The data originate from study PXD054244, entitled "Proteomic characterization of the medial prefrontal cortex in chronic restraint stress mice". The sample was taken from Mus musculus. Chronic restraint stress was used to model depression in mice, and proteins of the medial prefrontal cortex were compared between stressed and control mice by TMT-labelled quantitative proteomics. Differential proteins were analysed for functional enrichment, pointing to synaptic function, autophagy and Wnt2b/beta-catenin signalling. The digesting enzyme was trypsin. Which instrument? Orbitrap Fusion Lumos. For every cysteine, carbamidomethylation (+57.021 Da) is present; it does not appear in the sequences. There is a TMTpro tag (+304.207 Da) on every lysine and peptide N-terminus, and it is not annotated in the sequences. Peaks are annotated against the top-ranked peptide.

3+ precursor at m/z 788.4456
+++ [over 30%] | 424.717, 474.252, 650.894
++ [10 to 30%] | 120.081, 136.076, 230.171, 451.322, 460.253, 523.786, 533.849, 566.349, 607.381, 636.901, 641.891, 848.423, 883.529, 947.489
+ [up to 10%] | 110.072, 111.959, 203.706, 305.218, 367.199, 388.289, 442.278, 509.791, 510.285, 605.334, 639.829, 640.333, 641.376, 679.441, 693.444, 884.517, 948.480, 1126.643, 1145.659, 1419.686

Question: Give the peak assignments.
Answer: 451.322 (y1 +K) | 566.349 (y2 +D) | 679.441 (y3 +I) | 883.529 (y5 +GF) | 442.278 (b1 +H) | 605.334 (b2 +Y) | 367.199 (b4^2 +AG) | 848.423 (b5 +D) | 424.717 (b5^2) | 947.489 (b6 +V) | 474.252 (b6^2) | 523.786 (b7^2 +V) | 639.829 (b9-18^2) | 110.072 (imm. H) | 120.081 (imm. F) | 136.076 (imm. Y) | 305.218 (whole tag) | 640.333 (b9-18^2 M+1)

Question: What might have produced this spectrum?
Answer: HYAGDVVYSAIGFIDK (confidence 0.90)